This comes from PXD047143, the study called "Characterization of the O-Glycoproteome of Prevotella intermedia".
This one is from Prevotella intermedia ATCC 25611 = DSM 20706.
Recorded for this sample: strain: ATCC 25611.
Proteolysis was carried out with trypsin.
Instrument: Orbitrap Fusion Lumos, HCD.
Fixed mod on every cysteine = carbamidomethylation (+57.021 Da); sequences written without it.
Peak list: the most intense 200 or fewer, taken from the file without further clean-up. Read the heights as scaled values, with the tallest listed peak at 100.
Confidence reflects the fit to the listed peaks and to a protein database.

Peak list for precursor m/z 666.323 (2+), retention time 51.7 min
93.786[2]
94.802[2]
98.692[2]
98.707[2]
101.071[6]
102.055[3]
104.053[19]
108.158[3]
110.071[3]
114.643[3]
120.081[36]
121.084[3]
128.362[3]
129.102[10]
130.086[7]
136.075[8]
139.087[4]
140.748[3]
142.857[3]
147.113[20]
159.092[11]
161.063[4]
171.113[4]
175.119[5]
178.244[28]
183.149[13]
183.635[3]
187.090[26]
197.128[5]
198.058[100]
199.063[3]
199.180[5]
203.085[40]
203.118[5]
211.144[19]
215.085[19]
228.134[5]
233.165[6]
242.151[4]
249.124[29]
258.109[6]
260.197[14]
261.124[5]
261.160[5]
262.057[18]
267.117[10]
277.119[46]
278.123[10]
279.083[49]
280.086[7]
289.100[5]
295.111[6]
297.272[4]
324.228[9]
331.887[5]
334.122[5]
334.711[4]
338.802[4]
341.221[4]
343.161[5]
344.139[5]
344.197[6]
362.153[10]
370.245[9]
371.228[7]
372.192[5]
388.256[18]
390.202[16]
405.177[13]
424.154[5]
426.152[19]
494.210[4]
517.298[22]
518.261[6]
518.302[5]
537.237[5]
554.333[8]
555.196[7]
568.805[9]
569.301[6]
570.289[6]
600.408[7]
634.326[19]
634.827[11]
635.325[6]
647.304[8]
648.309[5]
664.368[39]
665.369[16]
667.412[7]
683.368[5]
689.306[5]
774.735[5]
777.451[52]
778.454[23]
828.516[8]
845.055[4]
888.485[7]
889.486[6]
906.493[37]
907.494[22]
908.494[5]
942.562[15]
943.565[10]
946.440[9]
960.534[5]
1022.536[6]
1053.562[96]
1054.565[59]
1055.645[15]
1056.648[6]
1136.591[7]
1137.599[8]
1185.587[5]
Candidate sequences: {"MM(ox)FELFEQLK": "75%", "M(ox)MFELFEQLK": "25%"}
Same sequence; the site is what is uncertain.
Interpreted peaks (first sequence): imm. Q at 101.071, imm. E at 102.055, imm. M at 104.053, imm. F at 120.081, imm. F iso1 at 121.084, y_1-H2O at 129.102, y_1-NH3 at 130.086, y_1 at 147.113, b_2-CH4SO at 215.085, y_2 at 260.197, b_2 at 279.083, b_2 iso1 at 280.086, b_3-CH4SO at 362.153, y_3-H2O at 370.245, y_3-NH3 at 371.228, internal FEL-H2O at 372.192, y_3 at 388.256, internal FEL at 390.202, internal FEQ at 405.177, internal M(ox)FE at 424.154, b_3 at 426.152, y_4 at 517.298, internal LFEQ at 518.261, y_4 iso1 at 518.302, internal M(ox)FEL at 537.237, b_4 at 555.196, parent-CH4SO++ at 634.326, parent-CH4SO++ iso1 at 634.827, parent-CH4SO++ iso2 at 635.325, y_5 at 664.368, y_5 iso1 at 665.369, y_6 at 777.451, y_6 iso1 at 778.454, y_7-H2O at 888.485, y_7-H2O iso1 at 889.486, y_7 at 906.493, y_7 iso1 at 907.494, y_7 iso2 at 908.494, y_8 at 1053.562, y_8 iso1 at 1054.565